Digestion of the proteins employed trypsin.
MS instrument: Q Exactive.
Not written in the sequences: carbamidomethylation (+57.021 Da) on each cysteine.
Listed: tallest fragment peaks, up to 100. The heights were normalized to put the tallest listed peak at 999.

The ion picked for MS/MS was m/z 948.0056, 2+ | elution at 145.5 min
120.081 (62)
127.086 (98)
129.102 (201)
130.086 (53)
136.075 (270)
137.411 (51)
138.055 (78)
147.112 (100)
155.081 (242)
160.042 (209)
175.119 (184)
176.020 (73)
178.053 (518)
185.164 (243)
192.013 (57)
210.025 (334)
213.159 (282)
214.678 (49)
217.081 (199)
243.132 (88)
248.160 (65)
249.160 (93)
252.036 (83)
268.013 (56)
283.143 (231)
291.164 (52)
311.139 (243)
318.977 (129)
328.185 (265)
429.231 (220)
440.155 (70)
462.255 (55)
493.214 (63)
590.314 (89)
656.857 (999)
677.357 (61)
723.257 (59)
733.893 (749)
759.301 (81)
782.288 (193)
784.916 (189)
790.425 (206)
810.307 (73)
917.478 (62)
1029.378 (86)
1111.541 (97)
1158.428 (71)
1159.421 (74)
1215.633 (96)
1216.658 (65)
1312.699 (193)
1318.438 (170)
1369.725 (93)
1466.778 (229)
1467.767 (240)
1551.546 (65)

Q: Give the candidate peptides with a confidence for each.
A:
  VLDTPGPPTNITVQDVTK (high, 99%)

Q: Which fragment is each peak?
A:
| m/z | ion |
|---|---|
| 127.086 | int PG-CO |
| 129.102 | y(1)-H2O |
| 130.086 | y(1)-NH3 |
| 147.112 | y(1) |
| 155.081 | int PG |
| 185.164 | a(2) |
| 213.159 | b(2) |
| 217.081 | int DT |
| 248.160 | y(2) |
| 328.185 | b(3) |
| 429.231 | b(4) |
| 462.255 | y(4) |
| 590.314 | y(5) |
| 656.857 | y(12)^2 |
| 733.893 | y(14)^2 |
| 790.425 | y(7) |
| 1312.699 | y(12) |
| 1369.725 | y(13) |
| 1466.778 | y(14) |

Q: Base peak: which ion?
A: At m/z 656.857 the ion is y(12)^2, which denotes the last 12 residues (PPTNITVQDVTK), charge 2+.